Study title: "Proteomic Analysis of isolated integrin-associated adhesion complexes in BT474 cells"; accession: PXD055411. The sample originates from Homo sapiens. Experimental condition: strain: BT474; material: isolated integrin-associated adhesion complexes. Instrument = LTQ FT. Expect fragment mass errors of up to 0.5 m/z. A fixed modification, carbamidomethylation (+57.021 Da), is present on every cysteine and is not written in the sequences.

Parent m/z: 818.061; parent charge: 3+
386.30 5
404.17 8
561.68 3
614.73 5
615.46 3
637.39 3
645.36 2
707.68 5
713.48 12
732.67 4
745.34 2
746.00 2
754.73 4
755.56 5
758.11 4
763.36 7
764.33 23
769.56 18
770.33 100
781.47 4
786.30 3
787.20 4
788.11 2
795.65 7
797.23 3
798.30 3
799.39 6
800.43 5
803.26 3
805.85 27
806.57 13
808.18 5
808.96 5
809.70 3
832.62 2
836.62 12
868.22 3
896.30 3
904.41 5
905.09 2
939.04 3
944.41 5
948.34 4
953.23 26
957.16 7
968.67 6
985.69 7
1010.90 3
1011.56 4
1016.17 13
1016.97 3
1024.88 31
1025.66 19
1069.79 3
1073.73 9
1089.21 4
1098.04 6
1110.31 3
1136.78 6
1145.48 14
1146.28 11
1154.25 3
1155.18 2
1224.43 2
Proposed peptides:
1. GSP(ox)GPAGPK(ox)GSP(ox)GEAGRP(ox)GEAGLP(ox)GAK(ox) - 80%
2. GSPGP(ox)AGPK(ox)GSP(ox)GEAGRP(ox)GEAGLP(ox)GAK(ox) - 15%
From protein: Collagen alpha-1(I) chain (COL1A1, P02452) | Residues: 512-538 | Organism: Homo sapiens | Precursor neutral mass: 2451.161 Da
Peak labels, assuming the first: y4 (404.17); b8 (637.39); y7 (645.36); y23+++ (713.48); b9-H2O (763.36); y25+++ (770.33); b9 (781.47); y18++ (836.62); b20++ (904.41); y10 (944.41); y20++ (957.16); y21++ (985.69); b23-H2O++ (1016.17); b23++ (1024.88); y24++ (1098.04); b26++ or y25-H2O++ (1145.48); b14 (1224.43)